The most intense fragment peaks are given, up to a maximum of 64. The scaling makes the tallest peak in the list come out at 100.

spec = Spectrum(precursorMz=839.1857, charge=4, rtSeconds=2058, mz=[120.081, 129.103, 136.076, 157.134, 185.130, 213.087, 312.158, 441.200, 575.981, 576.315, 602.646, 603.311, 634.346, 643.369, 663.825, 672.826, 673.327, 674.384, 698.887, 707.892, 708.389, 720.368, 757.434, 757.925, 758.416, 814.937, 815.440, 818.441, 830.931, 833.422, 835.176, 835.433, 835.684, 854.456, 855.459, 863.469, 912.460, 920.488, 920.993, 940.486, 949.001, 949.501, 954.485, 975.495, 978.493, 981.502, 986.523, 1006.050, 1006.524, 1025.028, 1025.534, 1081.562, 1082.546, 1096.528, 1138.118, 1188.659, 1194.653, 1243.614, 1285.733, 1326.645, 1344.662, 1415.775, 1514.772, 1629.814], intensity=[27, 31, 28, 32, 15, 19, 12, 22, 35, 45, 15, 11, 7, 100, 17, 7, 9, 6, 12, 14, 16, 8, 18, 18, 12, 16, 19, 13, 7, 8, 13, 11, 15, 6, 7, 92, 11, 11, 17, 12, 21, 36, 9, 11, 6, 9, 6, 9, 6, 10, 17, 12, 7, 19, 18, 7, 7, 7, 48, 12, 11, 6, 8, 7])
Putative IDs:
  ALYGADKVYDFTLGNPDVEPPAAFKEELRK (0.99)
Chemical formula: C154H233N37O47 | Error: +4.7 ppm | Share of listed intensity explained: 76% | Bond coverage: 15 of 29 | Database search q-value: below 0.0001 | Protein: Aspartate aminotransferase (SAMN02745219_03478, A0A1M6MMJ2)
Assigned peaks:
  674.384 y5
  1188.659 y10
  1285.733 y11
  643.369 y11²⁺
  707.892 y12²⁺
  757.434 y13²⁺
  814.937 y14²⁺
  863.469 y15²⁺
  575.981 y15³⁺
  920.488 y16²⁺
  949.001 y17²⁺
  185.130 b2
  818.441 b8
  981.502 b9
  1096.528 b10
  1243.614 b11
  1344.662 b12
  672.826 b12²⁺
  1514.772 b14
  129.103 y1-H2O
  698.887 y12-H2O²⁺
  854.456 y15-H2O²⁺
  940.486 y17-NH3²⁺
  1326.645 b12-H2O
  663.825 b12-H2O²⁺
  720.368 b13-H2O²⁺
  157.134 a2
  213.087 int PD
  312.158 int PDV
  441.200 int PDVE
  120.081 imm(F)
  136.076 imm(Y)
  576.315 y15³⁺ iso1
  673.327 b12²⁺ iso1
  708.389 y12²⁺ iso1
  815.440 y14²⁺ iso1
  920.993 y16²⁺ iso1
  949.501 y17²⁺ iso1

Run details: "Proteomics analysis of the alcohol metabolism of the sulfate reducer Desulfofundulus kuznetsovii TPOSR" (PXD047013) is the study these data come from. The sample was prepared from Desulfofundulus sp. TPOSR. Recorded for this sample: strain: TPOSR (DSM 110707); genome: GCF_011393055.1; material: cells; treatment: lactate (20 mM) as electron donor; time: mid-exponential phase. Proteins were cut into peptides with trypsin. Tandem mass spectra were obtained on Orbitrap Exploris 480 by means of HCD fragmentation.